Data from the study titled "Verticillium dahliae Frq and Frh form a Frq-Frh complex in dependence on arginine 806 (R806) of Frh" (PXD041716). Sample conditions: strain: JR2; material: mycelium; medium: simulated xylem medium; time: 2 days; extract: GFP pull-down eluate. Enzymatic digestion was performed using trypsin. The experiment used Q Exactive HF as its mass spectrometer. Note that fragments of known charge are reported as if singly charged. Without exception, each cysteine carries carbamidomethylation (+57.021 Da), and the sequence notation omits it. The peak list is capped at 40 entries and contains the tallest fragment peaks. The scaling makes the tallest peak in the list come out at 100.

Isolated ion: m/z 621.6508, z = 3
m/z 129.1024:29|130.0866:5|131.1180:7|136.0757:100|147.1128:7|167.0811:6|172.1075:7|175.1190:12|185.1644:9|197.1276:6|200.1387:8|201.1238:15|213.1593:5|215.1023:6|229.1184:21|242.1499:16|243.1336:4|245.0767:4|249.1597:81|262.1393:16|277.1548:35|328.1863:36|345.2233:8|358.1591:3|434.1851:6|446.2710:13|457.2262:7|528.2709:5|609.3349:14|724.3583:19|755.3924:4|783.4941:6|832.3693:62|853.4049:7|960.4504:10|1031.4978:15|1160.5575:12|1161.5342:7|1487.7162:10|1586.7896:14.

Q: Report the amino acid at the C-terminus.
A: Lysine (K).

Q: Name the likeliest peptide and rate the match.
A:
#1 YLVDLVEAKPTAEGDDK	99%

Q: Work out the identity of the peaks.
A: 129.1024 (y1-H2O), 130.0866 (y1-NH3), 136.0757 (Y immonium), 147.1128 (y1), 185.1644 (int(LV-CO)), 200.1387 (int(AK)), 201.1238 (int(DL-CO)), 213.1593 (int(LV)), 215.1023 (int(VD)), 229.1184 (int(DL)), 249.1597 (a2), 262.1393 (y2), 277.1548 (b2), 328.1863 (int(LVD)), 434.1851 (y4), 457.2262 (int(DLVE)), 832.3693 (y8), 960.4504 (y9), 1031.4978 (y10), 1160.5575 (y11), 1487.7162 (y14), 1586.7896 (y15)

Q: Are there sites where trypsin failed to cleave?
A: There are none.

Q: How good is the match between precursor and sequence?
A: Compared with the calculated m/z (621.6509), the error amounts to -0.2 ppm.